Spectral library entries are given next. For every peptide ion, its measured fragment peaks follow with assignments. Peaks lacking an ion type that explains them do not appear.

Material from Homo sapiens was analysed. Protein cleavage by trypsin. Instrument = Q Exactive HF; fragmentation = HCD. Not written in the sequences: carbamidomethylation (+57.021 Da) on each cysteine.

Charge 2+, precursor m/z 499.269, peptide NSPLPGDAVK
(70.066 36.16) Imm-P;(72.082 14.53) Imm-V;(84.081 14.59) Imm-K-NH3;(86.097 40.28) Imm-L/I;(87.056 9.70) a1;(88.040 7.35) Imm-D;(129.102 29.88) y1-H2O;(130.086 5.70) y1-NH3;(147.113 17.25) y1;(174.087 38.55) a2
(183.149 35.64) internal-PL-CO;(202.082 27.25) b2;(211.144 24.72) internal-PL;(270.109 7.41) internal-PGD;(282.108 5.31) b3-NH3;(293.663 5.83) y6++;(299.138 4.82) b3;(341.146 8.58) internal-PGDA;(398.731 16.25) y8++;(440.214 8.54) internal-PGDAV
(490.268 5.90) prec-H2O++;(490.760 7.90) prec-NH3++;(586.320 100.00) y6;(681.318 4.03) b7;(699.405 8.15) y7;(796.457 35.42) y8
Confidence: 0.98

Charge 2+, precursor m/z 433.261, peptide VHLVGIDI
(72.081 7.92) Imm-V;(86.097 100.00) Imm-L/I;(88.040 11.78) Imm-D;(110.072 5.82) Imm-H;(132.102 53.47) y1;(143.118 3.52) internal-GI-CO;(171.113 2.74) internal-GI;(209.139 1.99) a2;(213.159 2.26) internal-LV;(229.118 7.65) y2-H2O
(237.134 23.54) b2;(247.128 27.88) y2;(251.150 4.12) internal-HL;(286.140 2.81) internal-GID;(332.206 1.04) b3-H2O;(350.218 31.01) b3;(407.242 3.18) internal-HLVG;(421.291 1.15) a4;(449.286 8.13) b4;(478.314 2.40) a5
(498.293 3.85) y5-H2O;(506.308 20.64) b5;(591.399 4.24) a6;(619.391 13.16) b6;(734.420 10.13) b7
Confidence: 0.99